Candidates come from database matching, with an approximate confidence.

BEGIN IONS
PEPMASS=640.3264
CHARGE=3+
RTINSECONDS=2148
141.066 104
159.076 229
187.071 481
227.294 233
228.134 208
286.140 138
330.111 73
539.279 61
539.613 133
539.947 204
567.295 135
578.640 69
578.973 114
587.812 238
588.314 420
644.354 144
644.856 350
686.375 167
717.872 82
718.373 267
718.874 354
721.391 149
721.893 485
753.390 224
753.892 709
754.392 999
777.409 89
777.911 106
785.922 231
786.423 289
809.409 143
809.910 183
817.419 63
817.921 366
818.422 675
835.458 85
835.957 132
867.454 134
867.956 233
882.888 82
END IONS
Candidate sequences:
* GEVQAM(ox)LGQSTEELRVR (90%)
Monoisotopic mass: 1917.9578 Da
Error: -0.2 ppm
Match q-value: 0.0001
Explained peaks: y10²⁺ 587.812 | y11²⁺ 644.354 | y12²⁺ 717.872 | y13²⁺ 753.390 | y14²⁺ 817.419 | b2 187.071 | b3 286.140 | y13-CH4SO²⁺ 721.391 | a2 159.076

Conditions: The sample material stems from Homo sapiens. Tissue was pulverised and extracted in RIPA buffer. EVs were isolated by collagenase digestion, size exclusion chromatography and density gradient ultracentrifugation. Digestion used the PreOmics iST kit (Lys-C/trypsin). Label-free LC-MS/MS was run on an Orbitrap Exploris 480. The proteins had been digested by trypsin. The peptide ions were fragmented by HCD; the mass spectrometer was Orbitrap Exploris 480.